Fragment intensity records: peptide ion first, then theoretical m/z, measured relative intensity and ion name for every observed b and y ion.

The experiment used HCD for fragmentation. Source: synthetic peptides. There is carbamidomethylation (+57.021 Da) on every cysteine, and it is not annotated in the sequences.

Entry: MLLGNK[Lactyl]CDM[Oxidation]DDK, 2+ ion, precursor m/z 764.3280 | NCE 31
picco 147.113 int. 8188 <y1>
picco 245.132 int. 10000 <b2>
picco 262.140 int. 4292 <y2>
picco 358.216 int. 1915 <b3>
picco 377.167 int. 4624 <y3>
picco 524.202 int. 1098 <y4>
picco 529.280 int. 2180 <b5>
picco 585.724 int. 1237 <y9 2+>
picco 639.229 int. 1494 <y5>
picco 1170.440 int. 1288 <y9>

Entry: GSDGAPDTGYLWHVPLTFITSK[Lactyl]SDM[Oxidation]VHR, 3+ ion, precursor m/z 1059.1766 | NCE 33
picco 145.061 int. 2440 <b2>
picco 175.119 int. 10000 <y1>
picco 260.088 int. 4250 <b3>
picco 312.178 int. 1566 <y2>
picco 317.109 int. 3699 <b4>
picco 388.146 int. 5063 <b5>
picco 411.246 int. 1747 <y3>
picco 524.248 int. 1254 <y8 2+>
picco 558.282 int. 2549 <y4>
picco 574.772 int. 1311 <y9 2+>
picco 673.309 int. 1279 <y5>
picco 755.372 int. 1337 <y12 2+>
picco 760.341 int. 5547 <y6>
picco 860.440 int. 1298 <y14 2+>
picco 960.457 int. 2310 <y7>
picco 1047.489 int. 5244 <y8>
picco 1071.544 int. 1041 <y17 2+>
picco 1148.536 int. 8818 <y9>
picco 1261.620 int. 2092 <y10>
picco 1394.692 int. 2400 <y23 2+>
picco 1408.689 int. 1399 <y11>
picco 1456.649 int. 1201 <b14>
picco 1509.737 int. 2429 <y12>
picco 1719.873 int. 9409 <y14>

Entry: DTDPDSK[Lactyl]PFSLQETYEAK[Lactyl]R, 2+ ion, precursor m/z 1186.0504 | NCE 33
picco 175.119 int. 1554 <y1>
picco 446.272 int. 586 <y3>
picco 575.315 int. 690 <y4>
picco 831.337 int. 995 <b7>
picco 839.426 int. 715 <y6>
picco 968.468 int. 681 <y7>
picco 1096.527 int. 1288 <y8>
picco 1209.611 int. 764 <y9>
picco 1296.643 int. 947 <y10>
picco 1540.764 int. 10000 <y12>

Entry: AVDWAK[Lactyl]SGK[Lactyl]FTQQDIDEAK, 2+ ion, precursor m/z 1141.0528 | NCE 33
picco 147.113 int. 5244 <y1>
picco 171.113 int. 4807 <b2>
picco 218.150 int. 6348 <y2>
picco 286.140 int. 10000 <b3>
picco 347.193 int. 4111 <y3>
picco 462.219 int. 6777 <y4>
picco 472.219 int. 4211 <b4>
picco 543.256 int. 4399 <b5>
picco 575.304 int. 5479 <y5>
picco 690.330 int. 5459 <y6>
picco 818.389 int. 5283 <y7>
picco 1047.495 int. 4224 <y9>
picco 1194.564 int. 2603 <y10>
picco 1451.701 int. 3723 <y12>
picco 1538.733 int. 3750 <y13>
picco 1591.775 int. 2000 <b13>

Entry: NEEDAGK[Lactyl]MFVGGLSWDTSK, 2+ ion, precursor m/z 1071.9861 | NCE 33
picco 147.113 int. 630 <y1>
picco 234.145 int. 1125 <y2>
picco 244.093 int. 3684 <b2>
picco 335.193 int. 2229 <y3>
picco 373.135 int. 1735 <b3>
picco 450.219 int. 2739 <y4>
picco 488.162 int. 1810 <b4>
picco 559.199 int. 779 <b5>
picco 616.221 int. 568 <b6>
picco 636.299 int. 2485 <y5>
picco 723.331 int. 4434 <y6>
picco 816.337 int. 1061 <b7>
picco 836.415 int. 1109 <y7>
picco 893.436 int. 2505 <y8>
picco 947.378 int. 484 <b8>
picco 950.443 int. 10000 <y17 2+>
picco 950.458 int. 10000 <y9>
picco 1049.526 int. 4204 <y10>
picco 1094.446 int. 203 <b9>
picco 1196.595 int. 4844 <y11>
picco 1327.635 int. 5054 <y12>
picco 1527.751 int. 862 <y13>
picco 1584.773 int. 2313 <y14>
picco 1655.810 int. 834 <y15>
picco 1770.837 int. 508 <y16>
picco 1899.879 int. 108 <y17>

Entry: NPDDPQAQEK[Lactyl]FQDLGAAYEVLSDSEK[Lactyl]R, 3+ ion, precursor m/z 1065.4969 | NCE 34
picco 175.119 int. 10000 <y1>
picco 375.235 int. 3562 <y2>
picco 591.310 int. 3384 <y4>
picco 667.268 int. 3989 <b6>
picco 706.337 int. 3101 <y5>
picco 793.369 int. 8916 <y6>
picco 866.364 int. 3567 <b8>
picco 906.453 int. 6636 <y7>
picco 1005.521 int. 4141 <y8>
picco 1134.564 int. 6284 <y9>
picco 1195.523 int. 2832 <b10>
picco 1297.627 int. 6699 <y10>
picco 1342.591 int. 2485 <b11>
picco 1368.664 int. 3904 <y11>
picco 1496.723 int. 4453 <y13>

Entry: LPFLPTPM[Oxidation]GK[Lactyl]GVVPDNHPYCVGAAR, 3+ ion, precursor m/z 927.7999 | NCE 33
picco 175.119 int. 2036 <y1>
picco 211.144 int. 4424 <b2>
picco 358.213 int. 10000 <b3>
picco 374.215 int. 1539 <y4>
picco 471.297 int. 2744 <b4>
picco 669.397 int. 1167 <b6>
picco 1637.861 int. 634 <b15>

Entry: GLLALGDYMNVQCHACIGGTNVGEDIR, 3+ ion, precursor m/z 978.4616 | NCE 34
picco 171.113 int. 2910 <b2>
picco 175.119 int. 2103 <y1>
picco 284.197 int. 10000 <b3>
picco 288.203 int. 9521 <y2>
picco 355.234 int. 5566 <b4>
picco 403.230 int. 805 <y3>
picco 468.318 int. 462 <b5>
picco 532.273 int. 339 <y4>
picco 589.294 int. 2223 <y5>
picco 640.366 int. 158 <b7>
picco 688.362 int. 648 <y6>
picco 749.857 int. 861 <y14 2+>
picco 802.405 int. 922 <y7>
picco 829.872 int. 456 <y15 2+>
picco 893.902 int. 470 <y16 2+>
picco 903.453 int. 647 <y8>
picco 943.436 int. 818 <y17 2+>
picco 960.474 int. 1475 <y9>
picco 1000.457 int. 1752 <y18 2+>
picco 1017.496 int. 6377 <y10>
picco 1065.978 int. 1013 <y19 2+>
picco 1066.490 int. 1538 <b20 2+>
picco 1130.580 int. 1923 <y11>
picco 1147.509 int. 1854 <y20 2+>
picco 1205.023 int. 591 <y21 2+>
picco 1233.533 int. 3311 <y22 2+>
picco 1290.075 int. 1180 <y23 2+>
picco 1290.611 int. 5181 <y12>
picco 1325.594 int. 742 <y24 2+>
picco 1361.648 int. 3843 <y13>
picco 1438.678 int. 200 <y26 2+>
picco 1498.707 int. 2158 <y14>
picco 1658.737 int. 1790 <y15>
picco 1786.796 int. 1093 <y16>
picco 1885.864 int. 222 <y17>

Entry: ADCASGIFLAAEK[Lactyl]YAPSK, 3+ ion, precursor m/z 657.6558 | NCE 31
picco 147.113 int. 4287 <y1>
picco 187.071 int. 4666 <b2>
picco 234.145 int. 3179 <y2>
picco 331.198 int. 10000 <y3>
picco 383.211 int. 1719 <y6 2+>
picco 402.235 int. 5542 <y4>
picco 447.732 int. 219 <y7 2+>
picco 562.193 int. 51 <b6>
picco 565.298 int. 2974 <y5>
picco 575.311 int. 850 <y10 2+>
picco 705.387 int. 35 <y12 2+>
picco 765.414 int. 2391 <y6>
picco 777.414 int. 291 <y14 2+>
picco 892.948 int. 89 <y16 2+>
picco 894.457 int. 2776 <y7>
picco 935.429 int. 324 <b9>
picco 965.494 int. 2489 <y8>
picco 1006.466 int. 401 <b10>
picco 1036.531 int. 3284 <y9>
picco 1077.503 int. 110 <b11>
picco 1149.615 int. 859 <y10>
picco 1466.789 int. 112 <y13>

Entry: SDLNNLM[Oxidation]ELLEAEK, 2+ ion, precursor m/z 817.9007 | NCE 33
picco 147.113 int. 6597 <y1>
picco 203.066 int. 4771 <b2>
picco 276.155 int. 3899 <y2>
picco 316.150 int. 3306 <b3>
picco 347.193 int. 8330 <y3>
picco 430.193 int. 1313 <b4>
picco 476.235 int. 7754 <y4>
picco 544.236 int. 1727 <b5>
picco 589.319 int. 5986 <y5>
picco 657.320 int. 1621 <b6>
picco 702.403 int. 4050 <y6>
picco 831.446 int. 5874 <y7>
picco 978.481 int. 10000 <y8>
picco 1091.565 int. 4370 <y9>
picco 1205.608 int. 3257 <y10>
picco 1319.651 int. 2330 <y11>

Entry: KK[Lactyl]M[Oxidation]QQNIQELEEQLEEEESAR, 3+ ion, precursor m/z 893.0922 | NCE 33
picco 175.119 int. 10000 <y1>
picco 246.156 int. 1802 <y2>
picco 333.188 int. 4026 <y3>
picco 423.711 int. 1626 <b6 2+>
picco 462.231 int. 3137 <y4>
picco 480.253 int. 1726 <b7 2+>
picco 544.282 int. 898 <b8 2+>
picco 591.273 int. 5337 <y5>
picco 608.803 int. 1449 <b9 2+>
picco 720.316 int. 5288 <y6>
picco 849.358 int. 9268 <y7>
picco 959.498 int. 3267 <b7>
picco 962.443 int. 6699 <y8>
picco 1090.501 int. 2568 <y9>
picco 1216.599 int. 1902 <b9>
picco 1219.544 int. 3694 <y10>
picco 1348.586 int. 2869 <y11>
picco 1461.670 int. 1492 <y12>

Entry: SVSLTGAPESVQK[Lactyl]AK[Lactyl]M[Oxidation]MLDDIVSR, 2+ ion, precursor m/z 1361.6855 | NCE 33
picco 175.119 int. 10000 <y1>
picco 187.108 int. 1500 <b2>
picco 262.151 int. 4062 <y2>
picco 361.219 int. 2898 <y3>
picco 474.303 int. 4114 <y4>
picco 589.330 int. 4756 <y5>
picco 616.330 int. 2505 <b7>
picco 704.357 int. 2084 <y6>
picco 817.441 int. 3252 <y7>
picco 1054.024 int. 2245 <y17 2+>
picco 1095.517 int. 3625 <y9>
picco 1295.633 int. 3970 <y10>
picco 1366.671 int. 4626 <y11>
picco 1566.787 int. 3594 <y12>
picco 1694.845 int. 2551 <y13>